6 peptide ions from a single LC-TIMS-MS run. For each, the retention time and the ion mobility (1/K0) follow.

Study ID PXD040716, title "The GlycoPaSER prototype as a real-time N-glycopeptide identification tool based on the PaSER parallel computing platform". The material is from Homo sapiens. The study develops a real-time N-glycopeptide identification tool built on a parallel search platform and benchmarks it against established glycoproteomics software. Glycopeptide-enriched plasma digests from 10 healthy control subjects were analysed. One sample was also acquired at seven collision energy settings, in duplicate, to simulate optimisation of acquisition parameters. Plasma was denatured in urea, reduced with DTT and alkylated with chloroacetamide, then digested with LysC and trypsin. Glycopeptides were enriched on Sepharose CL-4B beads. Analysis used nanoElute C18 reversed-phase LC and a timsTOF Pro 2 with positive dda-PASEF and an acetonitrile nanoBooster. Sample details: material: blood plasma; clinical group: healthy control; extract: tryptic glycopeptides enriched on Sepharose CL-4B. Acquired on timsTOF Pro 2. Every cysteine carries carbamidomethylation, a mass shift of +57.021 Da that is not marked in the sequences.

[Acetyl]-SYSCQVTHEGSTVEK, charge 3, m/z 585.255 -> 1/K0 0.824, RT 7.4 min
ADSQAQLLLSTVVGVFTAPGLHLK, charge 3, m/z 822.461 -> 1/K0 1.139, RT 26.2 min
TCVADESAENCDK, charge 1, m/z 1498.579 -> 1/K0 1.471, RT 0.7 min
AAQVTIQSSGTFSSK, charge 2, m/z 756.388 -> 1/K0 1.006, RT 10.6 min
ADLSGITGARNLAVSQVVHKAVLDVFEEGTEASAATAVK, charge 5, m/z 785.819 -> 1/K0 1.036, RT 22.1 min
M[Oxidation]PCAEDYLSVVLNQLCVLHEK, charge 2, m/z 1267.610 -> 1/K0 1.393, RT 23.3 min